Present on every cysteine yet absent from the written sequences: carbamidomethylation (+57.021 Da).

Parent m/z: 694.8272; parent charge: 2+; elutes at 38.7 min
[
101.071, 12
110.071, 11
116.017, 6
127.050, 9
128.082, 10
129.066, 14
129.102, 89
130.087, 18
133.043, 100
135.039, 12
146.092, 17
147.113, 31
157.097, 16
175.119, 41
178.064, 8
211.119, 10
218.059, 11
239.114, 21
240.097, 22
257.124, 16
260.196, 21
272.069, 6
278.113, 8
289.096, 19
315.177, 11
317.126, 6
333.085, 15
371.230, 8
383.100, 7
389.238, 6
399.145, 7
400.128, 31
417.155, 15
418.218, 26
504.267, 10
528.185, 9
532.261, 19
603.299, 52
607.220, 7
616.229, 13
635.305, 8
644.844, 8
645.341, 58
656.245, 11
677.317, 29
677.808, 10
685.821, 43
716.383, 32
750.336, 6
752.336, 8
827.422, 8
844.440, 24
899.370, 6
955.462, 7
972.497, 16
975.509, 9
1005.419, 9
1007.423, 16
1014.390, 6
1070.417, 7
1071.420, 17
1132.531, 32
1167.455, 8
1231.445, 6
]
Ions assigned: [(175.119, "y1 +R"), (418.218, "y3 +GW"), (532.261, "y4 +N"), (603.299, "y5 +A"), (716.383, "y6 +I"), (844.440, "y7 +Q"), (972.497, "y8 +Q"), (1132.531, "y9 +C"), (257.124, "b2 +QQ"), (417.155, "b3 +C"), (827.422, "y7-17"), (239.114, "b2-18"), (240.097, "b2-17"), (399.145, "b3-18"), (400.128, "b3-17"), (528.185, "b4-17"), (656.245, "b5-17"), (101.071, "a1"), (685.821, "precursor-18(2+)"), (133.043, "imm. C(cam)")]
Peptide call: QQCQQIANGWR - 0.99
Chemical formula: C57H89N21O18S | Mass error: -1.2 ppm | Cleavages seen: 8 of 10 | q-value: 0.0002 | Measured neutral mass: 1387.640 Da

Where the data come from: Peptides were produced with trypsin as the protease. Mass spectrometer Q Exactive HF, fragmentation HCD.